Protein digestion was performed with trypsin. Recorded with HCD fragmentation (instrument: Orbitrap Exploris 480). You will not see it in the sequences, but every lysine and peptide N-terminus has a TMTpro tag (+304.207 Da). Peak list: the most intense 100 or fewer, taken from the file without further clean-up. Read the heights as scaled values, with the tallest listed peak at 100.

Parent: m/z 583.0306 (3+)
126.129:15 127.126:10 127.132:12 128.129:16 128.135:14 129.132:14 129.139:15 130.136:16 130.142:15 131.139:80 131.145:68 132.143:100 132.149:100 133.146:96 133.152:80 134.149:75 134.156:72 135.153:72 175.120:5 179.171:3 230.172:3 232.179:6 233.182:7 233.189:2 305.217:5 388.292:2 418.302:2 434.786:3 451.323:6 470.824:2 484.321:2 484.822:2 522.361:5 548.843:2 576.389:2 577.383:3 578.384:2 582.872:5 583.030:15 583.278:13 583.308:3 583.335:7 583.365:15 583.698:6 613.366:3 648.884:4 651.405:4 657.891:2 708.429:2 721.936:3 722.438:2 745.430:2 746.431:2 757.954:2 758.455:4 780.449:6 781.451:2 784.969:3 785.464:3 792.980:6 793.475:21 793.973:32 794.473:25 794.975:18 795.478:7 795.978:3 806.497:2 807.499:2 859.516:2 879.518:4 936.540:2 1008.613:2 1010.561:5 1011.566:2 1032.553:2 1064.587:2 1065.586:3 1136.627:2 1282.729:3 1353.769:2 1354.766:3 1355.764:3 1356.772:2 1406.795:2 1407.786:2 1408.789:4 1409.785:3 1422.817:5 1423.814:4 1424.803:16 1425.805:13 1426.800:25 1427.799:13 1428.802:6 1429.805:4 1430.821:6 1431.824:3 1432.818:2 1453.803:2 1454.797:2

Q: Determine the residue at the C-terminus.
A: Residue: lysine (K).

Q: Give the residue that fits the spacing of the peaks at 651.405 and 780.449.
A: The observed gap, 129.044, agrees with the residue mass of glutamate (E), 129.043.

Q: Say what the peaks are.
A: 451.323 y1 +K; 522.361 y2 +A; 651.405 y3 +E; 780.449 y4 +E; 879.518 y5 +V; 1010.561 y6 +M; 434.786 b2²⁺ +KM; 484.321 b3²⁺ +V; 548.843 b4²⁺ +E; 613.366 b5²⁺ +E; 648.884 b6²⁺ +A; 583.030 precursor³⁺; 305.217 intact tag; 126.129 tag reporter; 127.126 tag reporter; 127.132 tag reporter; 128.129 tag reporter; 128.135 tag reporter; 129.132 tag reporter; 129.139 tag reporter; 130.136 tag reporter; 130.142 tag reporter; 131.139 tag reporter; 131.145 tag reporter; 132.143 tag reporter; 132.149 tag reporter; 133.146 tag reporter; 133.152 tag reporter; 134.149 tag reporter; 134.156 tag reporter; 135.153 tag reporter; 484.822 b3²⁺ isotope; 781.451 y4 isotope; 1011.566 y6 isotope

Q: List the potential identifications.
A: KMVEEAK [near certain]

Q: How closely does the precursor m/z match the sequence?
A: m/z (calc) = 583.0250; error = +9.6 ppm.

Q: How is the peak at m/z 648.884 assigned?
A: The ion at m/z 648.884 is b6²⁺, corresponding to the first 6 residues (KMVEEA), charge 2+.

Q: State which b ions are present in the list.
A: b2, b3, b4, b5 and b6.